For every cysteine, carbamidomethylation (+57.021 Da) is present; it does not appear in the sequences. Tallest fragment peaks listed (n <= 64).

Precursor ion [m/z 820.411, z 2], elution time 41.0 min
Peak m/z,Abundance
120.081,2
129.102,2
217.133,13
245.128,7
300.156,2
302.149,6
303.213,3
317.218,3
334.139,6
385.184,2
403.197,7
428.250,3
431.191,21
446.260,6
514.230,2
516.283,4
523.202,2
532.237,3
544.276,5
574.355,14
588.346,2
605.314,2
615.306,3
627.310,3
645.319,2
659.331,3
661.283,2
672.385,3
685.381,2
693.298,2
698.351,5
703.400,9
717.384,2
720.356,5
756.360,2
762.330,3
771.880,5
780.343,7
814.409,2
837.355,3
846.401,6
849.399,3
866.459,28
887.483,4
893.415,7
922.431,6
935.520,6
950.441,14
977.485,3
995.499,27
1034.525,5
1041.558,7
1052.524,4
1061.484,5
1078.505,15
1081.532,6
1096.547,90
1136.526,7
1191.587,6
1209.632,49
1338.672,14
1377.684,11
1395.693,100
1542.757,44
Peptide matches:
- PFGEITEYEKEGLK (almost certain, 99%)
Calculated mass: 1638.8141 Da; Cleavages seen: 11 of 13; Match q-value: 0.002; Source protein: Malate dehydrogenase (PPAR00522_LOCUS17819, A0A6U0Y689); Neutral mass: 1638.807 Da; Termini: one end was not made by the enzyme; Stretches of unproven order: G12-K14
Ion assignments: y(12) at 1395.69; y(9) at 1096.55; y(10) at 1209.63; y(13) at 1542.76; y(7) at 866.46; y(8) at 995.50; b(4) at 431.19; y(5) at 574.36; y(11) at 1338.67; a(2) at 217.13; y(12)-H2O at 1377.68; y(6) at 703.40; b(2) at 245.13; a(4) at 403.20; b(3) at 302.15; internal-FGE at 334.14; y(4) at 446.26; y(13)++ at 771.88; y(12)++ at 698.35; b(5) at 544.28; a(5) at 516.28; y(3) at 317.22; y(8)-H2O at 977.49; y(4)-H2O at 428.25; b(6)-H2O at 627.31; y(6)-H2O at 685.38; internal-TEYE at 523.20; y(1)-H2O at 129.10; internal-GEI at 300.16; b(6) at 645.32; b(7)-H2O at 756.36; y(10)++ at 605.31; immonium F at 120.08

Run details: Species: Polytomella sp. SAG 198.80. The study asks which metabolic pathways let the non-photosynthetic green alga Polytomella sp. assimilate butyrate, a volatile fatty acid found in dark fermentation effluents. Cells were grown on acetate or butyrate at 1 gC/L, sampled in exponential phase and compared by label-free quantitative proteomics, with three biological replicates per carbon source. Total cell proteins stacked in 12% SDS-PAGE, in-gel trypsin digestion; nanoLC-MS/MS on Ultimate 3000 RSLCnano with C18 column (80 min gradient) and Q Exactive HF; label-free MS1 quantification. The sample: strain: SAG 198.80; material: cells; medium: HBP medium with butyrate (1 gC/L); time: exponential growth phase. The digestion used trypsin. The experiment used Q Exactive HF as its mass spectrometer.